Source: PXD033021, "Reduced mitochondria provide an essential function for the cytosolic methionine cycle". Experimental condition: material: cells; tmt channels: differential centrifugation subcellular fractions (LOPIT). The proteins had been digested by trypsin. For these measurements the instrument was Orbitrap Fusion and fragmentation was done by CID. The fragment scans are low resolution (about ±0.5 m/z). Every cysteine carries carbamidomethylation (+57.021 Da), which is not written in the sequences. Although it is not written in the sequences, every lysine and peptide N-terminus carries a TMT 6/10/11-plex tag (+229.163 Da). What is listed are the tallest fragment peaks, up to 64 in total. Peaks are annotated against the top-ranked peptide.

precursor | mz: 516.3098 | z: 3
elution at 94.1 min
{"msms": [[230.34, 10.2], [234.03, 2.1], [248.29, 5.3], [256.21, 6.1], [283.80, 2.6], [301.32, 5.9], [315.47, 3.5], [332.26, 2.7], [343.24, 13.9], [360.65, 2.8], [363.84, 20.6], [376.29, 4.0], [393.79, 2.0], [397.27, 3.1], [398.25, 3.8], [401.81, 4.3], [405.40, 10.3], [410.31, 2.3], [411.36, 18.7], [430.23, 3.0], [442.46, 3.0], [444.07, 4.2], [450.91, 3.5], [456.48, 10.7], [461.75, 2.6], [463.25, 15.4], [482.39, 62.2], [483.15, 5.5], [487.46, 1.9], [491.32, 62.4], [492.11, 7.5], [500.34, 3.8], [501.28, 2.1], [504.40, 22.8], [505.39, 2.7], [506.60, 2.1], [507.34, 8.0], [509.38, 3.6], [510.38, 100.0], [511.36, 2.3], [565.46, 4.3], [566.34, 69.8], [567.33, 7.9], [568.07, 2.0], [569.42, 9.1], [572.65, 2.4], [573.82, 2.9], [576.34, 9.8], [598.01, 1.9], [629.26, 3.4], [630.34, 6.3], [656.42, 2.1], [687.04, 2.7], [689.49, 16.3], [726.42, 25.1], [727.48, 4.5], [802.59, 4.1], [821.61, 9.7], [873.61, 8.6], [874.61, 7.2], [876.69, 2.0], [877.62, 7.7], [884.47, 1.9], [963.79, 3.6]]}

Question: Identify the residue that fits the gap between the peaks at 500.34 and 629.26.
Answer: The separation is 128.92, consistent with glutamate (E) at residue mass 129.04.

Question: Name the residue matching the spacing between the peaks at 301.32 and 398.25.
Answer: The two peaks differ by 96.93; this matches proline (P), residue mass 97.05.

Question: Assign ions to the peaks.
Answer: 500.34 (y4), 629.26 (y5 +E), 726.42 (y6 +P), 363.84 (y6^2), 884.47 (y8 +GT), 491.32 (y9^2 +P), 301.32 (b1 +A), 398.25 (b2 +P), 566.34 (b4 +PA), 821.61 (b7 +PGT), 411.36 (b7^2), 482.39 (y4-H2O), 405.40 (y7-H2O^2), 510.38 (precursor-H2O^3), 567.33 (b4 isotope), 727.48 (y6 isotope)

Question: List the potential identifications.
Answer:
1) APPAPGTPEVLIR (confident, 99%)